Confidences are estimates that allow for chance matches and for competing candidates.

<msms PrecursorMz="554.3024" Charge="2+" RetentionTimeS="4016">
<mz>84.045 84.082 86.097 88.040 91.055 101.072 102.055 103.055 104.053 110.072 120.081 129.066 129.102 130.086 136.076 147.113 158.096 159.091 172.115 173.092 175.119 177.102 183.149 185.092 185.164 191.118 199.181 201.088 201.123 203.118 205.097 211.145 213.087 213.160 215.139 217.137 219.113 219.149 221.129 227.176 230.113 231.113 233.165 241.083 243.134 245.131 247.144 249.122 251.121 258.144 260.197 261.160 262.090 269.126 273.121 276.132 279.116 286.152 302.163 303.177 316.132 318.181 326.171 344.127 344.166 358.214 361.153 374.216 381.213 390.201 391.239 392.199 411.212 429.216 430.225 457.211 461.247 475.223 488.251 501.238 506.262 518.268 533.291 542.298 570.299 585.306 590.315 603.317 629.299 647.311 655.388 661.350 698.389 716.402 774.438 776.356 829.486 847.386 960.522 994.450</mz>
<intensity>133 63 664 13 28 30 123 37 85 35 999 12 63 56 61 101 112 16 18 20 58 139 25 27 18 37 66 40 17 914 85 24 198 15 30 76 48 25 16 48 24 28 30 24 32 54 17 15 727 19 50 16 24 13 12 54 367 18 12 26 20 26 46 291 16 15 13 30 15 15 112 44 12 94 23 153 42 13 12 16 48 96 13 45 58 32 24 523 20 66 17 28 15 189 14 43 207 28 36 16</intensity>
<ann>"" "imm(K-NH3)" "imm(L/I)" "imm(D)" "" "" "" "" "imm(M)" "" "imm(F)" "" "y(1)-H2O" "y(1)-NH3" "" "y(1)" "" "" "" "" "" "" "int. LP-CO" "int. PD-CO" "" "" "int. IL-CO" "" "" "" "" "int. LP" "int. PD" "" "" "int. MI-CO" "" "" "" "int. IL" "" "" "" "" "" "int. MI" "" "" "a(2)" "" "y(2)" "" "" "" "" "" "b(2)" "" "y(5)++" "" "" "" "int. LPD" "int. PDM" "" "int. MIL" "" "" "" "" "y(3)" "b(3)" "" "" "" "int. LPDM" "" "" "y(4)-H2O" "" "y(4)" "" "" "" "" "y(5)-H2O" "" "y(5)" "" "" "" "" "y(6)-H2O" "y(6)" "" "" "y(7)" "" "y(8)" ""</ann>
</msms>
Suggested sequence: FMILPDMLK, probability 0.99
Modifications: none | Chemical formula: C52H86N10O12S2 | Monoisotopic mass: 1106.5868 Da | Intensity explained: 63% | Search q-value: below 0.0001 | Precursor neutral mass: 1106.590 Da
Further peaks fit a co-eluting peptide: GFAFIEFAEEGSAQR, charge 3, m/z 553.60; its peaks: 175.119 is y(1) | 205.097 is b(2) | 276.132 is b(3) | 303.177 is y(2) | 374.216 is y(3) | 461.247 is y(4) | 518.268 is y(5) | 647.311 is y(6) | 776.356 is y(7) | 847.386 is y(8)

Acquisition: Proteins were digested with trypsin. Fragmentation was carried out by HCD.